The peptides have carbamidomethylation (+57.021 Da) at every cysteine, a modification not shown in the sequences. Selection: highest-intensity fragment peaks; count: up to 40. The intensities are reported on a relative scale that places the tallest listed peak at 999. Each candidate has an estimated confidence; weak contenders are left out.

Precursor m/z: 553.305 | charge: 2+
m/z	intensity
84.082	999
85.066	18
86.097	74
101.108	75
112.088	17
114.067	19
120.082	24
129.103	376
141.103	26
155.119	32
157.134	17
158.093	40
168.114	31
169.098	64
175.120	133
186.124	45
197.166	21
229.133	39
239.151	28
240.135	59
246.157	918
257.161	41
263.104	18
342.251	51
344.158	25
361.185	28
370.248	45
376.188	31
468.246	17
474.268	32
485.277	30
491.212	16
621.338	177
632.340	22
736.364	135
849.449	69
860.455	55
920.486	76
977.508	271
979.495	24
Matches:
#1 KGALDFLDAR, 0.99
Mods: none
Backbone bonds with an ion: 9 of 9
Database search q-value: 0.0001
Measured neutral mass: 1104.595 Da
Residues the ladder does not order: none
Fragment annotation:
84.082	999	imm K-NH3
85.066	18	?
86.097	74	imm L/I
101.108	75	a1
112.088	17	imm R-NH3
114.067	19	?
120.082	24	imm F
129.103	376	?
141.103	26	?
155.119	32	?
157.134	17	?
158.093	40	y1-NH3
168.114	31	b2-H2O
169.098	64	b2-NH3
175.120	133	y1
186.124	45	b2
197.166	21	?
229.133	39	y2-NH3
239.151	28	b3-H2O
240.135	59	b3-NH3
246.157	918	y2
257.161	41	b3
263.104	18	internal DF
342.251	51	a4
344.158	25	y3-NH3
361.185	28	y3
370.248	45	b4
376.188	31	internal LDF
468.246	17	b5-NH3
474.268	32	y4
485.277	30	b5
491.212	16	internal DFLD
621.338	177	y5
632.340	22	b6
736.364	135	y6
849.449	69	y7
860.455	55	b8
920.486	76	y8
977.508	271	y9
979.495	24	?

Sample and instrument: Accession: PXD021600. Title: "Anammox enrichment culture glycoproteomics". The study covers Candidatus Kuenenia stuttgartensis and Candidatus Brocadia sapporoensis. The sample: material: enrichment culture biomass. Digestion: trypsin. The measurements used Q Exactive as the mass spectrometer and HCD for fragmentation.